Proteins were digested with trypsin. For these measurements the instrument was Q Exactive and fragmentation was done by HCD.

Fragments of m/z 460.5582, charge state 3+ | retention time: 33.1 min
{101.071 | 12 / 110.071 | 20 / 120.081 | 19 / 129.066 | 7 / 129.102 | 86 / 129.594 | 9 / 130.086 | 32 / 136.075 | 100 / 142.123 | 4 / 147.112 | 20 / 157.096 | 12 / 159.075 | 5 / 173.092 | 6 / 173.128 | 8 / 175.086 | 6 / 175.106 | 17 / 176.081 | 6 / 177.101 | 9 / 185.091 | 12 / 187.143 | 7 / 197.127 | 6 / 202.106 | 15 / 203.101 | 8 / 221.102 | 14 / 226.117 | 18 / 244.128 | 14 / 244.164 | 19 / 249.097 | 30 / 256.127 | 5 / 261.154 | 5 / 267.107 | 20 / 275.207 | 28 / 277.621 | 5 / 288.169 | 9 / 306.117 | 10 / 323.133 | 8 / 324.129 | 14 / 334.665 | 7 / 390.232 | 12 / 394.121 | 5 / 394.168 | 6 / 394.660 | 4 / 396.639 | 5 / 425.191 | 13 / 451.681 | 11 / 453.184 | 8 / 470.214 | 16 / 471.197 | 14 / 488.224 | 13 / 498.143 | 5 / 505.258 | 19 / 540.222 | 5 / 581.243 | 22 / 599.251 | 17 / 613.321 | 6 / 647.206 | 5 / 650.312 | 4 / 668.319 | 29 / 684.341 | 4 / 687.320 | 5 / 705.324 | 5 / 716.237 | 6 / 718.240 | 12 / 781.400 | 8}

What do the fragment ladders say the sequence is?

Precursor (3+) at m/z 460.5582: neutral mass 1378.653 Da.

y series, C-terminal residue first, counted from water plus a proton (19.018):
y1 147.112: +128.094 = K
y2 275.207: +128.095 = K
y3 390.232: +115.025 = D
y4 505.258: +115.026 = D
y5 668.319: +163.061 = Y
y6 781.400: +113.081 = L/I
From the last y ion up to MH+: 598.26 = a stretch of undetermined residues

b ladder, read from the N-terminal end, beginning with a proton (1.007):
b2 267.107: +266.100 = possibly E + H
b3 324.129: +57.022 = G
b4 471.197: +147.068 = F
b5 599.251: +128.054 = Q

These singly charged ions give only part of the sequence: [266.100 Da]GFQLYDDKK. L = Leu or Ile.

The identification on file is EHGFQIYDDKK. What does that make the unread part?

The gap of 266.100 is EH, calculated 266.102.
Its calculated mass is 1378.652 Da, and the precursor gives 1378.653.

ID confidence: 0.99
What each peak is: 101.07 [immonium Q], 110.07 [immonium H], 120.08 [immonium F], 129.10 [y1-18], 129.59 [y2-17^2+], 130.09 [y1-17], 136.08 [immonium Y], 147.11 [y1], 244.13 [y4-18^2+], 249.10 [b2-18], 267.11 [b2], 275.21 [y2], 306.12 [b3-18], 324.13 [b3], 334.67 [y5^2+], 390.23 [y3], 394.12 [internal-YDD], 453.18 [b4-18], 470.21 [internal-HGFQ], 471.20 [b4], 488.22 [y4-17], 505.26 [y4], 581.24 [b5-18], 599.25 [b5], 650.31 [y5-18], 668.32 [y5], 781.40 [y6]